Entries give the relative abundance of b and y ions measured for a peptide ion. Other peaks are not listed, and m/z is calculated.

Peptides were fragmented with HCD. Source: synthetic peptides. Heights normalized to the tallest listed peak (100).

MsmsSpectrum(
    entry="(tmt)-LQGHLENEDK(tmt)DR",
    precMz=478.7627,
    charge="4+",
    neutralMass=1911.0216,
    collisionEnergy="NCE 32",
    MZ=[175.119, 324.206, 333.200, 343.254, 381.719, 389.742, 416.552, 446.240, 454.264, 462.239, 471.313, 481.246, 503.262, 511.285, 528.334, 541.635, 567.783, 575.806, 579.977, 624.325, 665.393, 692.855, 721.365, 785.395],
    ab=[32, 25, 57, 5, 6, 9, 2, 5, 12, 10, 12, 4, 32, 7, 45, 3, 72, 3, 18, 100, 21, 5, 5, 2],
    annotation=["y1", "y3^2", "b4^2", "b1", "y4^2", "b5^2", "y8^3", "y5^2", "b6^2", "y9^3", "b2", "y10^3", "y6^2", "b7^2", "b3", "b10^3", "y7^2", "b8^2", "b11^3", "y8^2", "b4", "y9^2", "y10^2", "y11^2"]
)

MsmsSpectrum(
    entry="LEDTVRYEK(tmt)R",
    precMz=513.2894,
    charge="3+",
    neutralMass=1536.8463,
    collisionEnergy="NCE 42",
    MZ=[175.119, 243.134, 266.692, 331.213, 358.161, 412.745, 490.796, 532.377, 590.854, 648.367, 682.375, 712.888, 714.378, 824.483, 1006.484],
    ab=[100, 20, 99, 7, 10, 25, 12, 14, 34, 36, 21, 18, 8, 10, 23],
    annotation=["y1", "b2", "y2^2", "y3^2", "b3", "y4^2", "y5^2", "y2", "y7^2", "y8^2", "b9^2", "y9^2", "b6", "y4", "b8"]
)

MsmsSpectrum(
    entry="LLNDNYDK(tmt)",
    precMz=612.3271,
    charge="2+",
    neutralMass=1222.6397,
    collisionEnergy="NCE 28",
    MZ=[227.175, 341.218, 376.276, 442.222, 456.245, 491.303, 499.243, 555.785, 570.288, 654.366, 733.352, 768.409, 848.378, 883.436, 997.479],
    ab=[28, 13, 52, 3, 10, 100, 13, 8, 3, 50, 4, 26, 4, 21, 28],
    annotation=["b2", "b3", "y1", "y5^2", "b4", "y2", "y6^2", "y7^2", "b5", "y3", "b6", "y4", "b7", "y5", "y6"]
)